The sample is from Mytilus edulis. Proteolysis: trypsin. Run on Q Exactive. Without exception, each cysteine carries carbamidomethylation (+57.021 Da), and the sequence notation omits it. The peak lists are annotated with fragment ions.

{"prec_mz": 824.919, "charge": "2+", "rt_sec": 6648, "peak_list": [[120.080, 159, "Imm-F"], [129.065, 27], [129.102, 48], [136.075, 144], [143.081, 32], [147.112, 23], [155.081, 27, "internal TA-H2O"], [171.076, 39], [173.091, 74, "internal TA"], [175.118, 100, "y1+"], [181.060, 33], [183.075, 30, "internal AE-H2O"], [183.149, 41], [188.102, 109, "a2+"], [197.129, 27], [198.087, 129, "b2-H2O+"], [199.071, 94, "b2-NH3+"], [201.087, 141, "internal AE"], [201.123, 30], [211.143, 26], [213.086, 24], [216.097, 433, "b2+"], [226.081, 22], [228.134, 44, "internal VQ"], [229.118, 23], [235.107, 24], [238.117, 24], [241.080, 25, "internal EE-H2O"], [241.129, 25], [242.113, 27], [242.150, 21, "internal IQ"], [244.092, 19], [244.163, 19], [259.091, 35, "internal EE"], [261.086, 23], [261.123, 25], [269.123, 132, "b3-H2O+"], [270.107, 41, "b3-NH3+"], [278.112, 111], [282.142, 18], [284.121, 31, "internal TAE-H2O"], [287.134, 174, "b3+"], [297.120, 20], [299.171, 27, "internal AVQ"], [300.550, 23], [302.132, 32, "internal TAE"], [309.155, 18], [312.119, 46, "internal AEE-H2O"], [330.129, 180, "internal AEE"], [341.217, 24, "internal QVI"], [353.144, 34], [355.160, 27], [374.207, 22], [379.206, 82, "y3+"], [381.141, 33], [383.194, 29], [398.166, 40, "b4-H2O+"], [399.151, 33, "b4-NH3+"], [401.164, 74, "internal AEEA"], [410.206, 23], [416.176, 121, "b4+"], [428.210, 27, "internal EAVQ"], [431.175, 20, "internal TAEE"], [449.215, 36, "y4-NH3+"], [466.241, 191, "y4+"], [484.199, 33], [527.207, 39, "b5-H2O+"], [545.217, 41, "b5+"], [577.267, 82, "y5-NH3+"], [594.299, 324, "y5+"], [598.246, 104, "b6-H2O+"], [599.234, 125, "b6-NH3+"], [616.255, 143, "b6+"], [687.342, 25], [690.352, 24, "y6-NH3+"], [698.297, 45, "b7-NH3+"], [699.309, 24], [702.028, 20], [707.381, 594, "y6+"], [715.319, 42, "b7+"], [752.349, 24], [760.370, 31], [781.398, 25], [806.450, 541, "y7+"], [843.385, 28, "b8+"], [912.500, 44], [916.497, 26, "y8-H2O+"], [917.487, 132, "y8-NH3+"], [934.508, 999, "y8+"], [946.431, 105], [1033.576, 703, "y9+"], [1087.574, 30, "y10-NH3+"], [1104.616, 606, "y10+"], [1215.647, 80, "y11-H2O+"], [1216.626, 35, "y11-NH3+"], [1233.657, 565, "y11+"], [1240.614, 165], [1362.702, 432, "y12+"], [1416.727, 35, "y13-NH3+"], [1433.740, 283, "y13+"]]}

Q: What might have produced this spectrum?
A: NTAEEAVQVIQSGFR - very strong, 99%

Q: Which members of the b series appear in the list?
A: b2, b3, b4, b5, b6, b7 and b8.

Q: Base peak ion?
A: For m/z 934.508, the assignment is y8+: the last 8 residues (QVIQSGFR), charge 1+.